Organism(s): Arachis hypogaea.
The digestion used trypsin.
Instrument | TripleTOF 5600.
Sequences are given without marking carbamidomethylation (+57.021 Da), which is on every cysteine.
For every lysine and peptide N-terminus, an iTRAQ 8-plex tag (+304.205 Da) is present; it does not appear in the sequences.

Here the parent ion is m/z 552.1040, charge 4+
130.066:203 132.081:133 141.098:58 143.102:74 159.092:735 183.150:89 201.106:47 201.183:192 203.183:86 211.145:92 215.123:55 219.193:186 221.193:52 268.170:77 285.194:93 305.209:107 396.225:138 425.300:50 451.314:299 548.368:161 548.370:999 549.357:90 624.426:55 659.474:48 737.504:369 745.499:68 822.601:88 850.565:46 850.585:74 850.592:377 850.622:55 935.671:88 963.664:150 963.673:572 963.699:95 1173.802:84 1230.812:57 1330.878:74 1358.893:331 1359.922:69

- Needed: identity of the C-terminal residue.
  That is lysine (K).

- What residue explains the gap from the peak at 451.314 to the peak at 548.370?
  The step is 97.056; proline (P) has residue mass 97.053 and matches it.

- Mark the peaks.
  451.314 y(1) +K; 548.370 y(2) +P; 737.504 b(1) +K; 850.592 b(2) +I; 963.673 b(3) +I; 1173.802 b(5) +PL; 1230.812 b(6) +G; 1358.893 b(7) +Q; 822.601 a(2); 935.671 a(3); 159.092 imm. W; 305.209 tag ion

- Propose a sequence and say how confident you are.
  KIIPLGQWLPK
How sure: near certain
Next best: -

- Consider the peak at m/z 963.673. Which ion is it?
  The ion observed at m/z 963.673 is b(3). It represents the first 3 residues (KII), charge 1+.

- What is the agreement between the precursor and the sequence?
  The theoretical m/z is 552.1117, which gives an error of -14.0 ppm.